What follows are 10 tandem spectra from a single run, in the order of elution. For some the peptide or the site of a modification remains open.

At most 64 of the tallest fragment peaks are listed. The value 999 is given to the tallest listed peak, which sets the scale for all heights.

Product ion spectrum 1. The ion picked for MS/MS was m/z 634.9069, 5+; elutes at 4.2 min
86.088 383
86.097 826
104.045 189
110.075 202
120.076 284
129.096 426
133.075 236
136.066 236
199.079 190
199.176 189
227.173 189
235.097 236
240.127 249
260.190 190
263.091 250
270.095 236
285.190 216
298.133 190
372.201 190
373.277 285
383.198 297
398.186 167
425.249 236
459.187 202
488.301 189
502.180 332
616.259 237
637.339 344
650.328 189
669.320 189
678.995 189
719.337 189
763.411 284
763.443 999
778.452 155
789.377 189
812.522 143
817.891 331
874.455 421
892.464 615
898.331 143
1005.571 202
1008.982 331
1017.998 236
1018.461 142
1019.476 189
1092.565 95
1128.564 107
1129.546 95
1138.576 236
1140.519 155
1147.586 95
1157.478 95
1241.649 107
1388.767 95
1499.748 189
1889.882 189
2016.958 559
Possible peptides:
#1 KGVSAH[Carbamidomethyl]QITTGEAC[Carbamidomethyl]HLEASMIEGAFDLLK | 0.35
#2 another sequence or form | 0.65
Measured neutral mass: 3169.498 Da
Matched peaks:
86.088 383 none
86.097 826 Imm-L/I
104.045 189 none
110.075 202 none
120.076 284 none
129.096 426 none
133.075 236 none
136.066 236 none
199.079 190 none
199.176 189 none
227.173 189 LL internal
235.097 236 none
240.127 249 none
260.190 190 none
263.091 250 none
270.095 236 none
285.190 216 b3+
298.133 190 none
372.201 190 none
373.277 285 y3+
383.198 297 b7++
398.186 167 none
425.249 236 b5-H2O+
459.187 202 none
488.301 189 y4+
502.180 332 none
616.259 237 none
637.339 344 b6+
650.328 189 none
669.320 189 none
678.995 189 b19+++
719.337 189 none
763.411 284 none
763.443 999 y7+
778.452 155 none
789.377 189 none
812.522 143 none
817.891 331 b15++
874.455 421 y8-H2O+
892.464 615 y8+
898.331 143 none
1005.571 202 y9+
1008.982 331 b19-H2O++
1017.998 236 b19++
1018.461 142 none
1019.476 189 none
1092.565 95 none
1128.564 107 none
1129.546 95 none
1138.576 236 none
1140.519 155 none
1147.586 95 none
1157.478 95 none
1241.649 107 none
1388.767 95 none
1499.748 189 none
1889.882 189 none
2016.958 559 b19-H2O+

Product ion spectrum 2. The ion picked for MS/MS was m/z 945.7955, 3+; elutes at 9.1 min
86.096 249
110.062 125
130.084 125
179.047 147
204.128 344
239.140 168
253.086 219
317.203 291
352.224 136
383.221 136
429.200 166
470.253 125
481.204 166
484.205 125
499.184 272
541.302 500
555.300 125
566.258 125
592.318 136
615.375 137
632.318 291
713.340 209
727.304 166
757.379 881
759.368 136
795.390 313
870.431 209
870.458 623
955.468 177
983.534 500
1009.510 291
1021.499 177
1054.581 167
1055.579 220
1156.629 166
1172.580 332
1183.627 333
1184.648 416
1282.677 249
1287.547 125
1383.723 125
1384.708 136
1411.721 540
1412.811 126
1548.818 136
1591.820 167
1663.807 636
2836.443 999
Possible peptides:
#1 VRLGDTDLIAEVEHDYTIYGE[Carbamidomethyl]ELK | 0.30
#2 VRLGDTDLIAEVEHDYTIYGEE[Carbamidomethyl]LK | 0.30
#3 VRLGDTDLIAEVEHDYTIYGEELK[Carbamidomethyl] | 0.10
#4 another sequence or form | 0.30
Positional isomers that this scan does not fully resolve.
Measured neutral mass: 2834.365 Da
Matched peaks, taking the likeliest candidate:
86.096 249 Imm-L/I
110.062 125 none
130.084 125 y1-NH3+
179.047 147 none
204.128 344 none
239.140 168 none
253.086 219 none
317.203 291 none
352.224 136 b3-NH3+
383.221 136 none
429.200 166 none
470.253 125 none
481.204 166 none
484.205 125 none
499.184 272 none
541.302 500 b5+
555.300 125 none
566.258 125 none
592.318 136 b11++
615.375 137 none
632.318 291 y5+
713.340 209 none
727.304 166 none
757.379 881 b7+
759.368 136 none
795.390 313 y6+
870.431 209 none
870.458 623 b8+
955.468 177 b17-H2O++
983.534 500 b9+
1009.510 291 y8+
1021.499 177 none
1054.581 167 b10+
1055.579 220 b10+ iso1
1156.629 166 none
1172.580 332 y9+
1183.627 333 b11+
1184.648 416 none
1282.677 249 b12+
1287.547 125 none
1383.723 125 none
1384.708 136 none
1411.721 540 b13+
1412.811 126 none
1548.818 136 b14+
1591.820 167 none
1663.807 636 b15+
2836.443 999 none

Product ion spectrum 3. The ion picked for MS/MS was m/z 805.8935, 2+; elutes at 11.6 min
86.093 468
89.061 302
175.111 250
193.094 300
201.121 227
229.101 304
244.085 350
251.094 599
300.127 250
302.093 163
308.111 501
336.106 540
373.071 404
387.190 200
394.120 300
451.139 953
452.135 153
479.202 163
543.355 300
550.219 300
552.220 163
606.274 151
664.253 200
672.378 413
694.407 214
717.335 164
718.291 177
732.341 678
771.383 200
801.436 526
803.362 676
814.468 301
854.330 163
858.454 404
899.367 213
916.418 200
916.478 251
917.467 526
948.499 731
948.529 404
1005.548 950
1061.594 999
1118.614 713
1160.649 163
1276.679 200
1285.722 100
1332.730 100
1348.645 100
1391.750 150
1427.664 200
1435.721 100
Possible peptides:
#1 [Carbamidomethyl]-DYDVLFEEAIALR | 0.35
#2 DYD[Carbamidomethyl]VLFEEAIALR | 0.20
#3 D[Carbamidomethyl]YDVLFEEAIALR | 0.20
#4 another sequence or form | 0.25
Positional isomers that this scan does not fully resolve.
Measured neutral mass: 1609.772 Da
Matched peaks, taking the likeliest candidate:
86.093 468 Imm-L/I
89.061 302 none
175.111 250 none
193.094 300 none
201.121 227 none
229.101 304 none
244.085 350 none
251.094 599 none
300.127 250 none
302.093 163 none
308.111 501 none
336.106 540 none
373.071 404 none
387.190 200 none
394.120 300 none
451.139 953 b3+
452.135 153 none
479.202 163 none
543.355 300 y5+
550.219 300 b4+
552.220 163 none
606.274 151 none
664.253 200 none
672.378 413 none
694.407 214 none
717.335 164 none
718.291 177 none
732.341 678 none
771.383 200 none
801.436 526 y7+
803.362 676 none
814.468 301 none
854.330 163 none
858.454 404 none
899.367 213 none
916.418 200 none
916.478 251 none
917.467 526 none
948.499 731 y8+
948.529 404 none
1005.548 950 none
1061.594 999 y9+
1118.614 713 none
1160.649 163 y10+
1276.679 200 none
1285.722 100 none
1332.730 100 none
1348.645 100 none
1391.750 150 none
1427.664 200 none
1435.721 100 none

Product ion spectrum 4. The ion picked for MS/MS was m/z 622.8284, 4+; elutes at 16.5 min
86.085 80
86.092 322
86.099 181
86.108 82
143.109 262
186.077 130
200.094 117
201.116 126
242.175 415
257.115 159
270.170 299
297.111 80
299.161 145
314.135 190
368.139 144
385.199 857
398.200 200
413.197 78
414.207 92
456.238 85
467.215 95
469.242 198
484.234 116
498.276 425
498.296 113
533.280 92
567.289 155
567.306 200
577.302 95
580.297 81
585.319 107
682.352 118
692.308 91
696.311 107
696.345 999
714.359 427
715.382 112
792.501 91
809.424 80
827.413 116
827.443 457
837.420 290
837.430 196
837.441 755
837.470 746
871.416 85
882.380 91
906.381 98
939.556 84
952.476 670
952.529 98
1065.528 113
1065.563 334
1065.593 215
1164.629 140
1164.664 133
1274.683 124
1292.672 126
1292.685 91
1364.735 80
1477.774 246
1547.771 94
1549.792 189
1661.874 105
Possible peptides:
#1 [Carbamidomethyl]-IVDLSEIIANAQVIDPSALAHNK | 0.75
#2 another sequence or form | 0.25
Measured neutral mass: 2487.284 Da
Matched peaks:
86.085 80 none
86.092 322 none
86.099 181 Imm-L/I
86.108 82 none
143.109 262 none
186.077 130 none
200.094 117 none
201.116 126 none
242.175 415 none
257.115 159 none
270.170 299 none
297.111 80 none
299.161 145 none
314.135 190 none
368.139 144 none
385.199 857 b3+
398.200 200 none
413.197 78 IDPS internal
414.207 92 none
456.238 85 QVID internal
467.215 95 none
469.242 198 y4+
484.234 116 none
498.276 425 none
498.296 113 b4+
533.280 92 y10++
567.289 155 none
567.306 200 b5-H2O+
577.302 95 PSALAH internal
580.297 81 none
585.319 107 b5+
682.352 118 y13++
692.308 91 none
696.311 107 none
696.345 999 b6-H2O+
714.359 427 b6+
715.382 112 none
792.501 91 none
809.424 80 b7-H2O+
827.413 116 none
827.443 457 b7+
837.420 290 none
837.430 196 none
837.441 755 none
837.470 746 y8+
871.416 85 none
882.380 91 none
906.381 98 none
939.556 84 none
952.476 670 y9+
952.529 98 y18++
1065.528 113 none
1065.563 334 y10+
1065.593 215 none
1164.629 140 y11+
1164.664 133 none
1274.683 124 y12-H2O+
1292.672 126 none
1292.685 91 y12+
1364.735 80 none
1477.774 246 y14+
1547.771 94 none
1549.792 189 none
1661.874 105 y16+

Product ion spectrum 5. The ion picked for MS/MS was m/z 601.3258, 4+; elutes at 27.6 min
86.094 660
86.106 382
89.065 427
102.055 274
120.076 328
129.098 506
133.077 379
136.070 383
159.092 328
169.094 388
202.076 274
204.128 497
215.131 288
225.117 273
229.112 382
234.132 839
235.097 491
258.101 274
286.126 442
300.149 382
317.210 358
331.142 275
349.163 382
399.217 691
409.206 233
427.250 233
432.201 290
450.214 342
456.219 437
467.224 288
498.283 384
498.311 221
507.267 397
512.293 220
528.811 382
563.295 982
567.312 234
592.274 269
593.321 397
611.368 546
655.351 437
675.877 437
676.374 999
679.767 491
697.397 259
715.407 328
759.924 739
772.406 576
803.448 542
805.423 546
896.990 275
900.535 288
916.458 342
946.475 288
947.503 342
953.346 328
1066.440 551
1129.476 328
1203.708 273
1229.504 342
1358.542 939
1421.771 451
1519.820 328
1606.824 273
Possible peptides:
#1 VADLVLWSPAFFGVK[Carbamidomethyl]PNMIIK | 0.65
#2 VADLVLWSPAFFGVKPNMIIK[Carbamidomethyl] | 0.05
#3 another sequence or form | 0.30
Positional isomers that this scan does not fully resolve.
Measured neutral mass: 2401.274 Da
Matched peaks, taking the likeliest candidate:
86.094 660 Imm-L/I
86.106 382 none
89.065 427 none
102.055 274 none
120.076 328 none
129.098 506 none
133.077 379 none
136.070 383 none
159.092 328 Imm-W
169.094 388 none
202.076 274 none
204.128 497 none
215.131 288 none
225.117 273 none
229.112 382 none
234.132 839 none
235.097 491 none
258.101 274 none
286.126 442 none
300.149 382 none
317.210 358 none
331.142 275 none
349.163 382 none
399.217 691 b4+
409.206 233 none
427.250 233 none
432.201 290 none
450.214 342 none
456.219 437 none
467.224 288 none
498.283 384 b5+
498.311 221 none
507.267 397 none
512.293 220 none
528.811 382 y9++
563.295 982 none
567.312 234 none
592.274 269 none
593.321 397 none
611.368 546 b6+
655.351 437 none
675.877 437 y11++
676.374 999 none
679.767 491 none
697.397 259 none
715.407 328 y6+
759.924 739 y13++
772.406 576 none
803.448 542 y14++
805.423 546 none
896.990 275 none
900.535 288 y7+
916.458 342 none
946.475 288 none
947.503 342 none
953.346 328 none
1066.440 551 none
1129.476 328 none
1203.708 273 y10+
1229.504 342 none
1358.542 939 none
1421.771 451 y12+
1519.820 328 none
1606.824 273 none

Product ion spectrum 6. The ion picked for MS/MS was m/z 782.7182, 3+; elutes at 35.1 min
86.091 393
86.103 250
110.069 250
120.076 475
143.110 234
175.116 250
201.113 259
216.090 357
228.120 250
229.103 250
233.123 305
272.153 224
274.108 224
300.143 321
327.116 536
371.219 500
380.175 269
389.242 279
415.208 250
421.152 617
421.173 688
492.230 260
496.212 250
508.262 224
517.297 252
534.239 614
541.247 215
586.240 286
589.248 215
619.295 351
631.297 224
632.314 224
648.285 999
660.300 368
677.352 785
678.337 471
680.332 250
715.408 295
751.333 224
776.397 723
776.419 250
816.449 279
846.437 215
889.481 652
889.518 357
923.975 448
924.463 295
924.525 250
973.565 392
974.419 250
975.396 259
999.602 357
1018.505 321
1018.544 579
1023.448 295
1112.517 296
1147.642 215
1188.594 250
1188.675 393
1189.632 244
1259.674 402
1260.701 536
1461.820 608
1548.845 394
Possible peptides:
#1 [Carbamidomethyl]-TFDLNPNDIAGLELVC[Carbamidomethyl]QTLR | 0.35
#2 another sequence or form | 0.65
Measured neutral mass: 2345.133 Da
Matched peaks:
86.091 393 none
86.103 250 none
110.069 250 none
120.076 475 none
143.110 234 none
175.116 250 y1+
201.113 259 none
216.090 357 none
228.120 250 none
229.103 250 none
233.123 305 none
272.153 224 none
274.108 224 none
300.143 321 none
327.116 536 none
371.219 500 none
380.175 269 none
389.242 279 none
415.208 250 none
421.152 617 none
421.173 688 b3+
492.230 260 none
496.212 250 none
508.262 224 none
517.297 252 none
534.239 614 none
541.247 215 none
586.240 286 none
589.248 215 none
619.295 351 none
631.297 224 none
632.314 224 none
648.285 999 none
660.300 368 y5-NH3+
677.352 785 y5+
678.337 471 none
680.332 250 none
715.408 295 none
751.333 224 none
776.397 723 none
776.419 250 y6+
816.449 279 none
846.437 215 none
889.481 652 y7+
889.518 357 none
923.975 448 none
924.463 295 none
924.525 250 none
973.565 392 none
974.419 250 b8+
975.396 259 none
999.602 357 none
1018.505 321 none
1018.544 579 y8+
1023.448 295 none
1112.517 296 none
1147.642 215 none
1188.594 250 none
1188.675 393 none
1189.632 244 none
1259.674 402 y11+
1260.701 536 none
1461.820 608 none
1548.845 394 none

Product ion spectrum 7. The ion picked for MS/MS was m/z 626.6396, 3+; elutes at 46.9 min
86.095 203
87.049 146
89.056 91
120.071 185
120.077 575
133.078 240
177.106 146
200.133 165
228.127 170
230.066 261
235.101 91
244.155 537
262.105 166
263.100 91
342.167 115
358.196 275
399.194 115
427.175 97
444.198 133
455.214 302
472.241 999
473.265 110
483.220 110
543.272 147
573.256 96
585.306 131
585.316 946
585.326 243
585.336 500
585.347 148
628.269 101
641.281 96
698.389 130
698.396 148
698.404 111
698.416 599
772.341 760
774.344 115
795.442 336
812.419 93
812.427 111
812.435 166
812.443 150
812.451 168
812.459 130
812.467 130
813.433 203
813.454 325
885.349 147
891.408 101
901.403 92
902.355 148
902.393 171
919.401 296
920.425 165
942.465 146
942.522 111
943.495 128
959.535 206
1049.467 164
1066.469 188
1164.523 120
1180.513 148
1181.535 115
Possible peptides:
#1 VN[Deamidated]NTLNDFFNLLNNPK | 0.45
#2 VNN[Deamidated]TLNDFFNLLNNPK | 0.20
#3 another sequence or form | 0.35
Positional isomers that this scan does not fully resolve.
Measured neutral mass: 1876.897 Da
Matched peaks, taking the likeliest candidate:
86.095 203 Imm-L/I
87.049 146 none
89.056 91 none
120.071 185 none
120.077 575 none
133.078 240 none
177.106 146 none
200.133 165 none
228.127 170 none
230.066 261 none
235.101 91 none
244.155 537 none
262.105 166 none
263.100 91 none
342.167 115 none
358.196 275 none
399.194 115 none
427.175 97 none
444.198 133 none
455.214 302 y4-NH3+
472.241 999 y4+
473.265 110 none
483.220 110 none
543.272 147 b5+
573.256 96 none
585.306 131 none
585.316 946 none
585.326 243 none
585.336 500 y5+
585.347 148 none
628.269 101 none
641.281 96 none
698.389 130 none
698.396 148 none
698.404 111 none
698.416 599 y6+
772.341 760 b7+
774.344 115 none
795.442 336 y7-NH3+
812.419 93 none
812.427 111 none
812.435 166 none
812.443 150 none
812.451 168 none
812.459 130 y7+
812.467 130 none
813.433 203 none
813.454 325 none
885.349 147 none
891.408 101 none
901.403 92 b8-H2O+
902.355 148 none
902.393 171 b8-NH3+
919.401 296 b8+
920.425 165 none
942.465 146 none
942.522 111 y8-NH3+
943.495 128 none
959.535 206 y8+
1049.467 164 b9-NH3+
1066.469 188 b9+
1164.523 120 none
1180.513 148 b10+
1181.535 115 none

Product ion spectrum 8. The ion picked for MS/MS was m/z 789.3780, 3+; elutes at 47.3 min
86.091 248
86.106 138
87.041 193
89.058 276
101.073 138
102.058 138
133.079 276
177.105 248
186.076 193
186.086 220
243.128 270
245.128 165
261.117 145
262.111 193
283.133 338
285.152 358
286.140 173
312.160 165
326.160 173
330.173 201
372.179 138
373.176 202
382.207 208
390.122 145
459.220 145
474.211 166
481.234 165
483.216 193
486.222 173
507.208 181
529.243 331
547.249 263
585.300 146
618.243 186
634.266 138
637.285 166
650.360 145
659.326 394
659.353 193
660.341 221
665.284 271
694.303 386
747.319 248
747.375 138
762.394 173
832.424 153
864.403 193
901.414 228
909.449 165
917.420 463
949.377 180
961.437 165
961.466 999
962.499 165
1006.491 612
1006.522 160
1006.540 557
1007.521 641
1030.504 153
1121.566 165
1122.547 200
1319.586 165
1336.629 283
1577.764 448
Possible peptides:
#1 [Carbamidomethyl]-AGVFNIEELNTDPFMEELIK | 0.35
#2 another sequence or form | 0.65
Measured neutral mass: 2365.112 Da
Matched peaks:
86.091 248 none
86.106 138 none
87.041 193 none
89.058 276 none
101.073 138 a1+
102.058 138 none
133.079 276 none
177.105 248 none
186.076 193 none
186.086 220 b2+
243.128 270 none
245.128 165 none
261.117 145 none
262.111 193 none
283.133 338 none
285.152 358 b3+
286.140 173 none
312.160 165 none
326.160 173 none
330.173 201 none
372.179 138 none
373.176 202 none
382.207 208 none
390.122 145 none
459.220 145 none
474.211 166 none
481.234 165 none
483.216 193 none
486.222 173 none
507.208 181 none
529.243 331 b5-NH3+
547.249 263 none
585.300 146 none
618.243 186 none
634.266 138 none
637.285 166 none
650.360 145 none
659.326 394 none
659.353 193 b6+
660.341 221 none
665.284 271 none
694.303 386 none
747.319 248 none
747.375 138 none
762.394 173 y6+
832.424 153 none
864.403 193 none
901.414 228 none
909.449 165 y7+
917.420 463 b8+
949.377 180 none
961.437 165 none
961.466 999 none
962.499 165 none
1006.491 612 none
1006.522 160 y8+
1006.540 557 none
1007.521 641 none
1030.504 153 b9+
1121.566 165 y9+
1122.547 200 none
1319.586 165 y11-NH3+
1336.629 283 y11+
1577.764 448 none

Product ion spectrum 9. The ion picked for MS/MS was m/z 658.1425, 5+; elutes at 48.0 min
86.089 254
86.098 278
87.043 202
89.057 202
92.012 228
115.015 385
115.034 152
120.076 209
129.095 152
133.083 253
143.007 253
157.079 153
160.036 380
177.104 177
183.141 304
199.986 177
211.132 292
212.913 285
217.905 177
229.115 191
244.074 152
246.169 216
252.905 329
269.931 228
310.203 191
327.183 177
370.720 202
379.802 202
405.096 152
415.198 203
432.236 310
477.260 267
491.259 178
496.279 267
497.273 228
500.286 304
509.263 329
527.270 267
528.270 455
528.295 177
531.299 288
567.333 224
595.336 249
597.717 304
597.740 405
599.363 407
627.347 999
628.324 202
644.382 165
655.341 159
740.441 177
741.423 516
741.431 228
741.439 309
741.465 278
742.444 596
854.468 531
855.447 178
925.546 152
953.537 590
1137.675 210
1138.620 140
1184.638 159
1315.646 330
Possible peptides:
#1 [Carbamidomethyl]-RSGGIVIGGVIAPIFFATC[Carbamidomethyl]EDSGALPIVADVK | 0.35
#2 another sequence or form | 0.65
Measured neutral mass: 3285.676 Da
Matched peaks:
86.089 254 none
86.098 278 Imm-L/I
87.043 202 none
89.057 202 none
92.012 228 none
115.015 385 none
115.034 152 none
120.076 209 Imm-F
129.095 152 none
133.083 253 none
143.007 253 none
157.079 153 none
160.036 380 none
177.104 177 none
183.141 304 none
199.986 177 none
211.132 292 none
212.913 285 none
217.905 177 none
229.115 191 none
244.074 152 none
246.169 216 none
252.905 329 none
269.931 228 none
310.203 191 none
327.183 177 none
370.720 202 b7++
379.802 202 none
405.096 152 none
415.198 203 b4+
432.236 310 y4+
477.260 267 none
491.259 178 none
496.279 267 none
497.273 228 none
500.286 304 none
509.263 329 none
527.270 267 none
528.270 455 none
528.295 177 none
531.299 288 y5+
567.333 224 none
595.336 249 PIVADV internal
597.717 304 none
597.740 405 none
599.363 407 none
627.347 999 b6+
628.324 202 none
644.382 165 y6+
655.341 159 none
740.441 177 b7+
741.423 516 none
741.431 228 none
741.439 309 y7+
741.465 278 none
742.444 596 none
854.468 531 b9+
855.447 178 none
925.546 152 y9+
953.537 590 b10+
1137.675 210 b12+
1138.620 140 none
1184.638 159 y12+
1315.646 330 none

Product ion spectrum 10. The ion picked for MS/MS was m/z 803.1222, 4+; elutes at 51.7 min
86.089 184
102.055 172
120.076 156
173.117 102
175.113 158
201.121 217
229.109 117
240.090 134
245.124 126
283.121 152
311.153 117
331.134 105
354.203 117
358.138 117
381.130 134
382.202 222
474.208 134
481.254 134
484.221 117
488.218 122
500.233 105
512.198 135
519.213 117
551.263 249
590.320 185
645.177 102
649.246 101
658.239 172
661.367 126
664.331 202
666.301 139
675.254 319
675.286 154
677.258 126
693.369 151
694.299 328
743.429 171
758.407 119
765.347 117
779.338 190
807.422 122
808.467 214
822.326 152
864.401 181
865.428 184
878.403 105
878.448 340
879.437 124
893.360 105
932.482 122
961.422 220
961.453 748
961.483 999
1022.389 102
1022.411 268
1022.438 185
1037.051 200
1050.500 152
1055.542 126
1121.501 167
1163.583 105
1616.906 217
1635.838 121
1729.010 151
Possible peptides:
#1 [Carbamidomethyl]-NPENYFAEVEQAAFTPANVVPGIGYSPDR | 0.35
#2 another sequence or form | 0.65
Measured neutral mass: 3208.460 Da
Matched peaks:
86.089 184 none
102.055 172 Imm-E
120.076 156 none
173.117 102 none
175.113 158 none
201.121 217 none
229.109 117 y4-NH3++
240.090 134 none
245.124 126 none
283.121 152 none
311.153 117 none
331.134 105 none
354.203 117 none
358.138 117 none
381.130 134 none
382.202 222 none
474.208 134 none
481.254 134 y9++
484.221 117 none
488.218 122 none
500.233 105 none
512.198 135 none
519.213 117 none
551.263 249 none
590.320 185 none
645.177 102 none
649.246 101 none
658.239 172 b5-NH3+
661.367 126 none
664.331 202 y13-NH3++
666.301 139 none
675.254 319 none
675.286 154 b5+
677.258 126 none
693.369 151 none
694.299 328 none
743.429 171 none
758.407 119 none
765.347 117 none
779.338 190 none
807.422 122 y7+
808.467 214 none
822.326 152 b6+
864.401 181 none
865.428 184 none
878.403 105 none
878.448 340 none
879.437 124 none
893.360 105 none
932.482 122 none
961.422 220 none
961.453 748 none
961.483 999 y9+
1022.389 102 none
1022.411 268 b8+
1022.438 185 none
1037.051 200 none
1050.500 152 none
1055.542 126 none
1121.501 167 b9+
1163.583 105 none
1616.906 217 none
1635.838 121 none
1729.010 151 none

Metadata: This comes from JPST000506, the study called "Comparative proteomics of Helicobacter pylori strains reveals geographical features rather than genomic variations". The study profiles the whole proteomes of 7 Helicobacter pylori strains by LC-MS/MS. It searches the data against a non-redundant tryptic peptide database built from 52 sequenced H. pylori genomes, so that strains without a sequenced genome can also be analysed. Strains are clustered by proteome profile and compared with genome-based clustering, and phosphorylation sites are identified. The sample: organism: Helicobacter pylori. Digested with trypsin.